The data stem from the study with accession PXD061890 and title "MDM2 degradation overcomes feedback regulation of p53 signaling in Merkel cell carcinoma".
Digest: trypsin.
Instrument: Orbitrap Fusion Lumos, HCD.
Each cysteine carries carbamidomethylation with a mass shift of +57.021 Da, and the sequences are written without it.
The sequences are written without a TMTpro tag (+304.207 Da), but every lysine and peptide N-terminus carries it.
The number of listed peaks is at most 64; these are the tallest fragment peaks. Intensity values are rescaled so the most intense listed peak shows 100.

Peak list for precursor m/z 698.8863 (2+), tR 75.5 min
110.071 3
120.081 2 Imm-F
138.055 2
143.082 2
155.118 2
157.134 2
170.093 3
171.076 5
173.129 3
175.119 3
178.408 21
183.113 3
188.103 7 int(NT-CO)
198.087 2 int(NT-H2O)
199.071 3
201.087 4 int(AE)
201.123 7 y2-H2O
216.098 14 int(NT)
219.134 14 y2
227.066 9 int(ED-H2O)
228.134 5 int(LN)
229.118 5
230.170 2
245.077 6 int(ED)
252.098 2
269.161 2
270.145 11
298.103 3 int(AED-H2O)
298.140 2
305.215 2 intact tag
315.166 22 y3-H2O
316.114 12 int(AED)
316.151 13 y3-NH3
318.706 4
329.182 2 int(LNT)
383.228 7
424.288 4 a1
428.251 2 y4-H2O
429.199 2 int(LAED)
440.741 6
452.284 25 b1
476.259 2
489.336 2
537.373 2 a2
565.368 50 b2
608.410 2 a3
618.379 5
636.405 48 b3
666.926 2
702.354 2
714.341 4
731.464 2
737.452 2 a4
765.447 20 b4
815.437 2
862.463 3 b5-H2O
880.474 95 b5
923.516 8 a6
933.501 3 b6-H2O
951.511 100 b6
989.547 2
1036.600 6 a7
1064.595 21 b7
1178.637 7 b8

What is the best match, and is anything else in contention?
FLAEDALNTV
Match confidence: 99%
Also possible: none found

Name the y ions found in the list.
y2.